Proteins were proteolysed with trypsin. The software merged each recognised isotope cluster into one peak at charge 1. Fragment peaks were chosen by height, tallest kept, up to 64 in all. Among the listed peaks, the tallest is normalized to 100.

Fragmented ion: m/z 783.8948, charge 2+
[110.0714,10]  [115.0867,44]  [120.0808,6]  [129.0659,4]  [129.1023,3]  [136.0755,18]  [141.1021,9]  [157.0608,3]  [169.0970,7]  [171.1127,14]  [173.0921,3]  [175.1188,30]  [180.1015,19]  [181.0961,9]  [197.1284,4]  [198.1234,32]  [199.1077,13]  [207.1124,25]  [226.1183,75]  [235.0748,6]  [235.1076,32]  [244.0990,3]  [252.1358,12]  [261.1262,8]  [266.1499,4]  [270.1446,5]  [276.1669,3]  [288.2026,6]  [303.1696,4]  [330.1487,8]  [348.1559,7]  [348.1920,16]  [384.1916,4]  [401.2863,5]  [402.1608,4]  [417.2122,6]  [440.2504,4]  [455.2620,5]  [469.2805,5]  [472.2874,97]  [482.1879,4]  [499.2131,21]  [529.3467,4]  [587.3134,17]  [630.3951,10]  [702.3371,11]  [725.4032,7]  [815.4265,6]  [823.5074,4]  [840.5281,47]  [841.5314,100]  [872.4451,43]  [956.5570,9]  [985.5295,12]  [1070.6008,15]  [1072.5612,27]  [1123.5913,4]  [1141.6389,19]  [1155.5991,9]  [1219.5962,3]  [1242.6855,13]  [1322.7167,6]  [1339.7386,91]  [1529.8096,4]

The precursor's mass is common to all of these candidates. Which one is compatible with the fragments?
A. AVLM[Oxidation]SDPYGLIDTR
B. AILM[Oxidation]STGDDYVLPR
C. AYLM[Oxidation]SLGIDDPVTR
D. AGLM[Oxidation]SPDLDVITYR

Selected: C, AYLM[Oxidation]SLGIDDPVTR.

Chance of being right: 99%
Fragment annotation: 472.2874: y4 | 872.4451: y8 | 235.1076: b2 | 175.1188: y1 | 1072.5612: y10 | 207.1124: a2 | 136.0755: imm(Y) | 587.3134: y5 | 348.1920: b3 | 985.5295: y9 | 702.3371: y6 | 1155.5991: y11-CH4SO | 330.1487: internal LM[Oxidation]S-H2O | 348.1559: internal LM[Oxidation]S | 815.4265: y7 | 455.2620: y4-NH3 | 276.1669: y2 | 1219.5962: y11